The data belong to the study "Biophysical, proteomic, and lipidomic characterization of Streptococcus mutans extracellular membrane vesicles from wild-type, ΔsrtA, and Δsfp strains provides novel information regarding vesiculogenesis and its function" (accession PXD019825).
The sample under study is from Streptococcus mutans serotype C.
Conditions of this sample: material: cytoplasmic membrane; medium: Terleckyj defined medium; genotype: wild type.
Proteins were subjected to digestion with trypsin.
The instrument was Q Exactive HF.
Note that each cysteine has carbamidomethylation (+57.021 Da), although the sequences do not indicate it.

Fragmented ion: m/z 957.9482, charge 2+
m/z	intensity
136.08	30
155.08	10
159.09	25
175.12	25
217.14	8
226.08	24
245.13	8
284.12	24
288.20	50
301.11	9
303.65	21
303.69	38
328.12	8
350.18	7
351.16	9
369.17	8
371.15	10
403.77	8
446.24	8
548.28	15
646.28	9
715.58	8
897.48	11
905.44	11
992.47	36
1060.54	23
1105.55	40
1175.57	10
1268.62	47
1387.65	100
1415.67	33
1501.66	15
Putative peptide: ENGLNPDDYAFYLDLR
How sure: 0.90
Other contenders: none
Modifications: none
Elemental formula: C86H123N21O29
Monoisotopic mass: 1913.8796 Da
Precursor mass error: +1.2 ppm
Intensity explained: 41%
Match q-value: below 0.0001
From protein: Asparagine--tRNA ligase (asnS, Q8DTM2)
Measured neutral mass: 1913.882 Da
Order taken from the database: E1-G3, L4-N5, P6-D7, A10-D14
Explained peaks: 136.08 -> Y immonium | 175.12 -> y1 | 226.08 -> b2-H2O | 288.20 -> y2 | 301.11 -> b3 | 897.48 -> y7 | 1060.54 -> y8 | 1175.57 -> y9 | 1387.65 -> y11